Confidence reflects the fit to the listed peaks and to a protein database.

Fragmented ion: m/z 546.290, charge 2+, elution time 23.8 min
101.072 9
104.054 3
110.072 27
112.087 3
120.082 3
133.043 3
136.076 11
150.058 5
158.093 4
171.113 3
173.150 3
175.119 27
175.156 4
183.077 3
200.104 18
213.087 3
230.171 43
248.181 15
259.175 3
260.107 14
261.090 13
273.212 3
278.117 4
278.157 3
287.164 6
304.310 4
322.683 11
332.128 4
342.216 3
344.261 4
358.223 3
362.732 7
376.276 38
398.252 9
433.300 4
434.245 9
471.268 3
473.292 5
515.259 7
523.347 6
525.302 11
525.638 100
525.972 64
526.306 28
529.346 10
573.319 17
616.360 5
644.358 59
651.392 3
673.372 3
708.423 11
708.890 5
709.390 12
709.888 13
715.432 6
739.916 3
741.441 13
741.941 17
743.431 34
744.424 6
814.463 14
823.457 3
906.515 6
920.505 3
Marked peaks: y1 at 150.058 | y2 at 278.117 | b3 at 573.319 | b4 at 644.358 | b5 at 743.431 | b6 at 814.463 | y2-H2O at 260.107 | y2-NH3 at 261.090 | y3-NH3 at 332.128 | a4 at 616.360 | a5 at 715.432 | imm Q at 101.072 | imm M at 104.054 | whole tag at 230.171
Matches:
#1 (+229.16)-NTQAVAQM (0.98)
Chemical formula: C42[13C]4H79N12[15N]O15S
Bond coverage: 5 of 7
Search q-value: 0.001
Organism: Rattus norvegicus
Measured neutral mass: 1090.565 Da

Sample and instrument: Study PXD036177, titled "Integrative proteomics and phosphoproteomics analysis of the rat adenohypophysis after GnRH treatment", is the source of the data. The sample was prepared from Rattus norvegicus. Sample details: material: adenohypophysis; multiplexed conditions: negative control and GnRH (gonadorelin) treated. Enzyme: trypsin. Data were collected with HCD fragmentation on Q Exactive HF.